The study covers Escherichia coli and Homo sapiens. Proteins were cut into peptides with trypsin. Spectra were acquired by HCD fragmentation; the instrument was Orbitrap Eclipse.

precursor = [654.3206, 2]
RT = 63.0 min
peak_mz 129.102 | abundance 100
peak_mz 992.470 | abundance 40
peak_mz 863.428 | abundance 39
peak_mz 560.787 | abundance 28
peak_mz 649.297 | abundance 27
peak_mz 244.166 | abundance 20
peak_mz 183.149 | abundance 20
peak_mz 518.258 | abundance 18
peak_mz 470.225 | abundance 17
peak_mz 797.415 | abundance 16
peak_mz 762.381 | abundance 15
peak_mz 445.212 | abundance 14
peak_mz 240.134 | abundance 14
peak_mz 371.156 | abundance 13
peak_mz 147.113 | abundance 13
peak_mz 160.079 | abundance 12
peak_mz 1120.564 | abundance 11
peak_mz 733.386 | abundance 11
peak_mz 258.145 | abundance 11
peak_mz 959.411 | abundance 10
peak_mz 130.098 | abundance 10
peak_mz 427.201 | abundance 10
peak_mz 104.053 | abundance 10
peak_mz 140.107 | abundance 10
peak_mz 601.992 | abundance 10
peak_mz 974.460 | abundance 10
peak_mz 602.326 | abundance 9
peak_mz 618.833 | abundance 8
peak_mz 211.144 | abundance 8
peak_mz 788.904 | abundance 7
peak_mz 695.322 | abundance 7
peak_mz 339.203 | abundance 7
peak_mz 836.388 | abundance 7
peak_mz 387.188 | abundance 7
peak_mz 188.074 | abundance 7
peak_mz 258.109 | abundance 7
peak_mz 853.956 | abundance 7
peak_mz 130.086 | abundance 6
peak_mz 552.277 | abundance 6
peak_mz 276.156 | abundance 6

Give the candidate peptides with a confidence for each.
MK[Propionyl]ETIMNQEK (90%)

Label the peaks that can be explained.
104.053 → Imm-M
129.102 → y1-H2O
130.086 → y1-NH3
147.113 → y1
258.145 → y2-H2O
276.156 → y2
387.188 → y3-NH3
427.201 → b3-H2O
445.212 → b3
518.258 → y4
649.297 → y5
762.381 → y6
863.428 → y7
974.460 → y8-H2O
992.470 → y8